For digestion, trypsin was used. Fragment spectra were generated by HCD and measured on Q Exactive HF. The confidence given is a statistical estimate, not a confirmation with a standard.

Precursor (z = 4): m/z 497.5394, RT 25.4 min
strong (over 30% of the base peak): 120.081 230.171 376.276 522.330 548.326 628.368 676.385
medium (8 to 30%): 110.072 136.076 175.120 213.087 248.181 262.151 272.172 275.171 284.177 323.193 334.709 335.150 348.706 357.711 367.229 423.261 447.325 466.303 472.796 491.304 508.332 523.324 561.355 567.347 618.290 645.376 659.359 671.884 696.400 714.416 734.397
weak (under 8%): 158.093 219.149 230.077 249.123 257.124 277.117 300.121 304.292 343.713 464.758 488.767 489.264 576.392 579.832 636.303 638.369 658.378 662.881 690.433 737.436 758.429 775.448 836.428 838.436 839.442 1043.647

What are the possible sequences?
(+229.16)-EK(+229.16)EVVPDSPGDK(+229.16) [99%]

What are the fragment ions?
mz,ion
376.276,y(1)
491.304,y(2)
548.326,y(3)
645.376,y(4)
323.193,y(4)²⁺
423.261,b(3)²⁺
472.796,b(4)²⁺
1043.647,b(5)
522.330,b(5)²⁺
628.368,b(7)²⁺
671.884,b(8)²⁺
662.881,b(8)-H2O²⁺
300.121,internal PDS
230.171,cleaved tag
Another precursor seems to contribute: (+229.16)-HVTFVDNAK(+229.16) [z=3] - y(3) 561.355, b(3) 567.347, y(4) 676.385, b(4) 714.416, y(5) 775.448